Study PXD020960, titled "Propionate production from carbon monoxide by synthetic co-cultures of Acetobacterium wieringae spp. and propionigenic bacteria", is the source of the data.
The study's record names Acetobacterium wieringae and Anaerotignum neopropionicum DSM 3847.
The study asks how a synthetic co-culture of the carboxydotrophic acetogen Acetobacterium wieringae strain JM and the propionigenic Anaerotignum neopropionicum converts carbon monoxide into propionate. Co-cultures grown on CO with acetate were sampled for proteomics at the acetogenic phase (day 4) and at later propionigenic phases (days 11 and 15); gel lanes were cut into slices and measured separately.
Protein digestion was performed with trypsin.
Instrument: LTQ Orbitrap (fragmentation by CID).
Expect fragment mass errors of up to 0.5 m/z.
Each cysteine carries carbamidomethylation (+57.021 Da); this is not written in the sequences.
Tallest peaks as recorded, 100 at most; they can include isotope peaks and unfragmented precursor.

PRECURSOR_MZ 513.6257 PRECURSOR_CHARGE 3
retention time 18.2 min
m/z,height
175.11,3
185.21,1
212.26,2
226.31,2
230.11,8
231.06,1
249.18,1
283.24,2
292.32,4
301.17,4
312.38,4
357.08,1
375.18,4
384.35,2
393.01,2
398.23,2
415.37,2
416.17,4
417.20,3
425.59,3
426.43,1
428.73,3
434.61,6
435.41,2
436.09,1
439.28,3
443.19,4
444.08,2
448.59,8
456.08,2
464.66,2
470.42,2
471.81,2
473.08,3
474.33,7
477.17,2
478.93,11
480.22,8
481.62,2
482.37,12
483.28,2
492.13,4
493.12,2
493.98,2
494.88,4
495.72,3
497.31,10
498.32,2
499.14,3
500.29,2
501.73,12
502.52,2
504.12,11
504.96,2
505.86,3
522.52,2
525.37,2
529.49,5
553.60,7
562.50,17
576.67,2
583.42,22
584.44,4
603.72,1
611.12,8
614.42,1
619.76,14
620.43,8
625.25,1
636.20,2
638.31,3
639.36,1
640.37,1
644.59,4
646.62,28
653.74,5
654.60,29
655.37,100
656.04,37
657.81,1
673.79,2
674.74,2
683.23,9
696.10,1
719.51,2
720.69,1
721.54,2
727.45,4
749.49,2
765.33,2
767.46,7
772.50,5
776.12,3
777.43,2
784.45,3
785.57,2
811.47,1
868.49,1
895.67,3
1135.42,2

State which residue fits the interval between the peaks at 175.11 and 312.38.
The distance between the peaks is 137.27, which fits the residue mass of histidine (H), 137.06.

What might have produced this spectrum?
TKADIDKLATGLHR (0.99)

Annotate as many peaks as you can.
{"655.37": "y12^2", "654.60": "y6", "646.62": "y12-H2O^2", "583.42": "y5", "562.50": "y10^2", "619.76": "y11^2", "482.37": "y4", "478.93": "b9^2", "683.23": "b13^2", "480.22": "y13^3", "230.11": "b2", "448.59": "y8^2", "767.46": "y7", "772.50": "b7", "644.59": "b6", "584.44": "y5 isotope", "312.38": "y2", "416.17": "b4", "301.17": "b3", "505.86": "y9^2", "175.11": "y1", "895.67": "y8", "483.28": "y4 isotope", "719.51": "y13^2"}

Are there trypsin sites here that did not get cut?
missed=2; after K2 and K7.